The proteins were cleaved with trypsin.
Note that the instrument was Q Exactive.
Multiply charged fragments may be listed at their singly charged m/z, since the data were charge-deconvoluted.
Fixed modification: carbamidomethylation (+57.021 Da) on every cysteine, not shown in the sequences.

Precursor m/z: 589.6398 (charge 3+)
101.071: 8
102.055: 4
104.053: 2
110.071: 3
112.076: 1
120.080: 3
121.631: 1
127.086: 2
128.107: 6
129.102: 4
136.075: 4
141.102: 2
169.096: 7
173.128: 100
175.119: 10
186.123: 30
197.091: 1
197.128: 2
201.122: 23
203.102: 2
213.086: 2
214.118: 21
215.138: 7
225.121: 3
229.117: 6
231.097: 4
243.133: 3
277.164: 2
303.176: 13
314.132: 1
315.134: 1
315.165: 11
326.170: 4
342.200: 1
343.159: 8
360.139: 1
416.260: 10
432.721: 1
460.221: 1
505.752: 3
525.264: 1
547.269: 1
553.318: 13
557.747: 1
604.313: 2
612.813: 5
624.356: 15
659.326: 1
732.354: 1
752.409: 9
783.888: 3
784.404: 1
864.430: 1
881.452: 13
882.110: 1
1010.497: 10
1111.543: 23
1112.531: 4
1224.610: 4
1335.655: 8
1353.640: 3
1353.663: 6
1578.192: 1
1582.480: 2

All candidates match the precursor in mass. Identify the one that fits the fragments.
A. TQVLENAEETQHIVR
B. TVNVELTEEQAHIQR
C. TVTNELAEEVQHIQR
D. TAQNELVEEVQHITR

Select B (TVNVELTEEQAHIQR). Count of matched b and y ions: 1 for A, 17 for B, 7 for C and 1 for D.

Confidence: confident, 99%
Peak annotations:
imm Q	101.071
imm E	102.055
imm H	110.071
a(2)	173.128
y(1)	175.119
int. VN-28	186.123
int. LT-18	197.128
b(2)	201.122
int. TE-28	203.102
int. TE-18	213.086
int. VN	214.118
int. LT	215.138
int. EL-18	225.121
int. VE	229.117
int. TE	231.097
int. EL	243.133
y(4)^2+	277.164
y(2)	303.176
b(3)	315.165
int. VEL	342.200
int. NVE	343.159
int. TEE	360.139
y(3)	416.260
y(7)-17^2+	432.721
y(8)^2+	505.752
b(5)-18	525.264
y(9)-18^2+	547.269
y(4)	553.318
y(10)-17^2+	604.313
y(10)^2+	612.813
y(5)	624.356
y(6)	752.409
y(13)^2+	783.888
y(7)-17	864.430
y(7)	881.452
y(8)	1010.497
y(9)	1111.543
y(10)	1224.610
y(11)-18	1335.655
y(11)	1353.663